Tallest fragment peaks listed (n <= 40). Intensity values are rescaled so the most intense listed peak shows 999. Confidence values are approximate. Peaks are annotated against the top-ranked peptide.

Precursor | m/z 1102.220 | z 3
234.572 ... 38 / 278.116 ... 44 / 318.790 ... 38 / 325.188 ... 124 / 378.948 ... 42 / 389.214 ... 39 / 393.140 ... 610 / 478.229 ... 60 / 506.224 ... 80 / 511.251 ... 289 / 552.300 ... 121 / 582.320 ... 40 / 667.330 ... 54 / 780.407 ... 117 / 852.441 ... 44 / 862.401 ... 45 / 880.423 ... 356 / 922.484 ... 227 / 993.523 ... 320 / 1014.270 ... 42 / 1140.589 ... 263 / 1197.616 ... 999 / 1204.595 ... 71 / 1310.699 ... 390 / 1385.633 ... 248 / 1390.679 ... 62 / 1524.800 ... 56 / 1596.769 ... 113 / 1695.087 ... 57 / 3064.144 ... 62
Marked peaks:
y4	552.30
y5 +D	667.33
y6 +I	780.41
y8 +AA	922.48
y9 +A	993.52
y10 +F	1140.59
y11 +G	1197.62
y12 +I	1310.70
y14 +DV	1524.80
b2 +YN	278.12
b3 +D	393.14
b4 +L	506.22
b12	1385.63
a4	478.23
PNI internal	325.19
PNIAD internal	511.25
Assignment: YNDLPYKFEGGTPNIADVIGFAAAIDYLEK
Assignment confidence: 0.90
Calculated monoisotopic mass: 3303.6340 Da
Bond coverage: 13 of 29
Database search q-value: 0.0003
Protein match: cysteine desulfurase (sufS, A0A060HFV0)
Position in protein: 272-301
Protein's organism: Nitrososphaera viennensis
Measured neutral mass: 3303.638 Da
Order taken from the database: Y1-N2, P5-T12, P13-A16, D17-V18, Y27-K30

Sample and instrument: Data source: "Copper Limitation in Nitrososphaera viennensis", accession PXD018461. The sample comes from Nitrososphaera viennensis EN76. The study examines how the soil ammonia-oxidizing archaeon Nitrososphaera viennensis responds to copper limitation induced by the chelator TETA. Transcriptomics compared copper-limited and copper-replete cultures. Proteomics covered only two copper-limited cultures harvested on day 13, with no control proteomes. Sample details: strain: EN76; material: cells; treatment: copper limitation (TETA chelator); time: 13 days; extract: TRIzol protein extract. The proteins underwent trypsin digestion. Which instrument? Q Exactive Plus. Fragment m/z values are singly charged equivalents where a charge could be assigned, and as recorded otherwise.